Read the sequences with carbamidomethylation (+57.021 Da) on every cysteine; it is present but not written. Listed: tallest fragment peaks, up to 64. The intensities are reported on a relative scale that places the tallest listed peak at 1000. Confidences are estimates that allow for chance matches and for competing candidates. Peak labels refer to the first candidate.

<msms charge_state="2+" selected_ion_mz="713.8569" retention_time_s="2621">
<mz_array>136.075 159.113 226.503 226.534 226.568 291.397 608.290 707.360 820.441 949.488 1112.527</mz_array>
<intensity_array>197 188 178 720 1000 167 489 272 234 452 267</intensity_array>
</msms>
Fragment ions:
136.08	imm. Y
159.11	a2
608.29	y6
707.36	y7
820.44	y8
949.49	y9
Interpretation: VSGAYELVGTTSDK
Confidence: strong, 90%
Modifications: none; Formula: C61H99N15O24; Error: +0.4 ppm; Matched intensity: 44%; Backbone bonds with an ion: 4 of 13; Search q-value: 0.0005; Source protein: GLUG domain-containing protein (SAMN02745226_00307, A0A1M7RXU6); Protein positions: 357-370; Species: Fervidobacterium gondwanense; Measured neutral mass: 1425.699 Da

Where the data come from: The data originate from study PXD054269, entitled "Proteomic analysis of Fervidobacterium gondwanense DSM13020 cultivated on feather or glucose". Species: Fervidobacterium gondwanense DSM 13020. Sample conditions: strain: DSM 13020; genome: CP126501. Protease: trypsin. The spectra were recorded on Orbitrap Exploris 480.